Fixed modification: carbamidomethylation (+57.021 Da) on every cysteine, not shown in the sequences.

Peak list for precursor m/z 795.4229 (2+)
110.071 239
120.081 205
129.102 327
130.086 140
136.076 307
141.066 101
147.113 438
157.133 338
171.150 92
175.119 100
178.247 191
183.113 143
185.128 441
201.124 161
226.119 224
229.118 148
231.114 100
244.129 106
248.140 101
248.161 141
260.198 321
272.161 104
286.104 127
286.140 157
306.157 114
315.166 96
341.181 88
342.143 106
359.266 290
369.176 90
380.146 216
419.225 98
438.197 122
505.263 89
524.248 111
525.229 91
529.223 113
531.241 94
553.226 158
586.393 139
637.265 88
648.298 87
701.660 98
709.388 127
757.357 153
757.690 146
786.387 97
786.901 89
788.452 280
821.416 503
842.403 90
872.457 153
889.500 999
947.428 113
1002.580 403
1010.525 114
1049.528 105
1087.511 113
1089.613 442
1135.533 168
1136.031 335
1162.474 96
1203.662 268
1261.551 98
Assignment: LDGTNSLTSDNIVLK, 99%
PTMs: none | Chemical formula: C67H116N18O26 | Residues whose order the peaks leave open: L1-D2, S9-D10, N11-I12
Annotation: y1 +K (147.113) | y2 +L (260.198) | y3 +V (359.266) | y5 +NI (586.393) | y7 +SD (788.452) | y8 +T (889.500) | y9 +L (1002.580) | y10 +S (1089.613) | y11 +N (1203.662) | b2 +LD (229.118) | b3 +G (286.140) | y1-H2O (129.102) | y1-NH3 (130.086) | b4-H2O (369.176) | a2 (201.124) | precursor-NH3 2+ (786.901) | NSL internal (315.166)

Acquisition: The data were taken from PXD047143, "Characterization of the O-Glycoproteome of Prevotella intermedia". This sample is of Prevotella intermedia ATCC 25611 = DSM 20706 origin. Sample details: strain: ATCC 25611. Protein digestion was performed with trypsin. Source instrument: Orbitrap Fusion Lumos.